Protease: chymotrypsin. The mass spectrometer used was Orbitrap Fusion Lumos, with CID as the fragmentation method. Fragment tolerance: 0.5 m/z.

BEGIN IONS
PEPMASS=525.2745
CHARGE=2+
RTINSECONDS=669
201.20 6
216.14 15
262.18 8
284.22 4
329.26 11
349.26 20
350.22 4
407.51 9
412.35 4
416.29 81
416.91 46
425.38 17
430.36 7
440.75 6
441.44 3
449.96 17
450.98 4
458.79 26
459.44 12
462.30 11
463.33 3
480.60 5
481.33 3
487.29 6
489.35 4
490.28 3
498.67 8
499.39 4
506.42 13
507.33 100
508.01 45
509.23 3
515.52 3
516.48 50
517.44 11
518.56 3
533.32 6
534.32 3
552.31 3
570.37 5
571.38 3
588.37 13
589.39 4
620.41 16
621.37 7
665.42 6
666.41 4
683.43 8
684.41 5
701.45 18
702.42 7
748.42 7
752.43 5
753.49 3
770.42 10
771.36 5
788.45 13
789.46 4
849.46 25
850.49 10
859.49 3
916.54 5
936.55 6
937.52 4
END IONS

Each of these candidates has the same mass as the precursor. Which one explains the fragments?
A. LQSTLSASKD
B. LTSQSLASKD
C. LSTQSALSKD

Option: C; peptide: LSTQSALSKD. Totals of matched b and y ions: 11 for A, 12 for B and 17 for C.

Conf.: 0.99
Peak assignments: 201.20 = b2, 262.18 = y2, 284.22 = b3-H2O, 349.26 = y3, 350.22 = y3 13C, 412.35 = b4-H2O, 416.29 = y8-H2O++, 425.38 = y8++, 430.36 = b4, 458.79 = b9++, 462.30 = y4, 463.33 = y4 13C, 489.35 = a5, 499.39 = b5-H2O, 516.48 = precursor-H2O++, 533.32 = y5, 570.37 = b6-H2O, 588.37 = b6, 589.39 = b6 13C, 620.41 = y6, 621.37 = y6 13C, 683.43 = b7-H2O, 701.45 = b7, 702.42 = b7 13C, 748.42 = y7, 770.42 = b8-H2O, 788.45 = b8, 789.46 = b8 13C, 849.46 = y8, 850.49 = y8 13C, 916.54 = b9, 936.55 = y9, 937.52 = y9 13C